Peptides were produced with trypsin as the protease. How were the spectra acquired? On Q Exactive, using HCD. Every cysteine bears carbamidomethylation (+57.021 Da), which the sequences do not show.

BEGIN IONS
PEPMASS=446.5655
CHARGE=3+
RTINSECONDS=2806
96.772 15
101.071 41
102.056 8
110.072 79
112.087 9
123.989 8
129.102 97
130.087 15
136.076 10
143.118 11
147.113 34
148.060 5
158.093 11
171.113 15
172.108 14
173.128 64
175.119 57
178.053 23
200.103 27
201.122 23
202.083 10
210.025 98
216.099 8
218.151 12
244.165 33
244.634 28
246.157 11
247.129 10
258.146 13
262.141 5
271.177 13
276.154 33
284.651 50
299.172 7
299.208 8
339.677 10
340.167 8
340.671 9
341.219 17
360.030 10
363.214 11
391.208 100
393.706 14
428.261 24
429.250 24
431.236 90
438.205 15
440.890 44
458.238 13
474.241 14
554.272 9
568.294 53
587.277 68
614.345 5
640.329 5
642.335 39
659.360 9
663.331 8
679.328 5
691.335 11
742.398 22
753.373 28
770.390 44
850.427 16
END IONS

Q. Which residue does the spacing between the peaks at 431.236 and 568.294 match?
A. The peaks are 137.058 apart, matching histidine (H) with residue mass 137.059.

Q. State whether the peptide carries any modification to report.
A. No, none to report.

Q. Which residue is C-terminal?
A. Arginine, R.

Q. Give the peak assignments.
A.
- 175.12: y1
- 246.16: y2
- 431.24: y4
- 568.29: y5
- 284.65: y5(2+)
- 753.37: y7
- 850.43: y8
- 474.24: y9(2+)
- 391.21: b3
- 244.63: b4(2+)
- 642.34: b6
- 770.39: b7
- 158.09: y1-NH3
- 679.33: y6-NH3
- 340.17: y6-NH3(2+)
- 363.21: a3
- 742.40: a7
- 440.89: precursor-NH3(3+)
- 172.11: internal QA-CO
- 200.10: internal QA
- 101.07: immonium Q
- 110.07: immonium H
- 112.09: immonium R-NH3
- 136.08: immonium Y

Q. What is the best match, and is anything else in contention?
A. RAYPPGQHGQAR [99%]

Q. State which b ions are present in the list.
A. b3, b4, b6 and b7.